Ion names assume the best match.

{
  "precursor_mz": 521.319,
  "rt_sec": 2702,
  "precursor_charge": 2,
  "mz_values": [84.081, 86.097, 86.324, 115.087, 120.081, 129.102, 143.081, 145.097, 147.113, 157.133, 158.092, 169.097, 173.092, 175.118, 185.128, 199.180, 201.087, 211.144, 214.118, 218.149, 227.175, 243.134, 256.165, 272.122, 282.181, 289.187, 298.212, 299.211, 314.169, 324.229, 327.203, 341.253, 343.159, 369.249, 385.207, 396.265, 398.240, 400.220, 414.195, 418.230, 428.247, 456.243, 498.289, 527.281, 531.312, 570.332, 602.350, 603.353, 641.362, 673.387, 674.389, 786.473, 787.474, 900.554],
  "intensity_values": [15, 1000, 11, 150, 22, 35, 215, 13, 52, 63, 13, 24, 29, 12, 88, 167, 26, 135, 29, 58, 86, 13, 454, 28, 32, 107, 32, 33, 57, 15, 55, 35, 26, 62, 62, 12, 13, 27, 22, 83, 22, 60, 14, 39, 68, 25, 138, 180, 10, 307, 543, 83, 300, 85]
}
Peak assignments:
84.081,imm(K-NH3)
86.097,imm(L/I)
115.087,a2
129.102,y1-H2O
143.081,b2
147.113,y1
157.133,int. AL-CO
173.092,int. EA-CO
185.128,int. AL
199.180,int. LL-CO
201.087,int. EA
218.149,y2
227.175,int. LL
243.134,int. IE
256.165,b3
272.122,int. EAA
289.187,y3
298.212,int. ALL
314.169,int. AIE
341.253,a4
369.249,b4
385.207,int. AAIE
400.220,y4-H2O
418.230,y4
531.312,y5
602.350,y6
673.387,y7
786.473,y8
Candidate: AALLAAIEAAK (confidence 99%)
Molecular formula: C47H84N12O14; Calculated mass: 1040.6230 Da; Intensity explained: 67%; Cleavages seen: 9 of 10

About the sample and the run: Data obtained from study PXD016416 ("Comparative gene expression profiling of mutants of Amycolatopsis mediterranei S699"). Biological source: Amycolatopsis mediterranei S699. Recorded for this sample: material: cells. Proteins were digested with trypsin. These spectra were measured on Q Exactive.